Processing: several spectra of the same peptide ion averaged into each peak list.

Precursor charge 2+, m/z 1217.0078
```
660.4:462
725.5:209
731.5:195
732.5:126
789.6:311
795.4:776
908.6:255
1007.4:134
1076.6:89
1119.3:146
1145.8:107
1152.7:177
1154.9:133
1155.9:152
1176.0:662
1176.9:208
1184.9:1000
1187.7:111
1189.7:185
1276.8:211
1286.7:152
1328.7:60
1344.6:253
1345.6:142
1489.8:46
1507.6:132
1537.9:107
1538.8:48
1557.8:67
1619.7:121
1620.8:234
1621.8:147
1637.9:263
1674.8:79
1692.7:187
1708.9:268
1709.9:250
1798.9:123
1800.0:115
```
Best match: QYN[+0.9840]LDNM[+15.9949]M[+15.9949]DGFYIAPAFM[+15.9949]DK
Probability: 45%
Close rivals: QYNLDN[+0.9840]M[+15.9949]M[+15.9949]DGFYIAPAFM[+15.9949]DK (prob. 30%); Q[+0.9840]YNLDNM[+15.9949]M[+15.9949]DGFYIAPAFM[+15.9949]DK (prob. 10%)
Protein match: Ribulose bisphosphate carboxylase/oxygenase activase, chloroplastic (RCA, P10896)
Protein's organism: Arabidopsis thaliana
Fragment annotation (best match): b(6)-H2O (731.5), y(7) (795.4), y(8) (908.6), b(11)-H2O (1344.6), b(12)-H2O (1507.6), y(13) (1537.9), y(13) isotope (1538.8), b(13)-H2O (1620.8), b(14)-NH3 (1692.7), y(15) (1798.9), y(15) isotope (1800.0)

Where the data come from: Organism(s): Arabidopsis thaliana. Method used for fragmentation: CID. Fragment masses are of low resolution, good to about 0.5 m/z.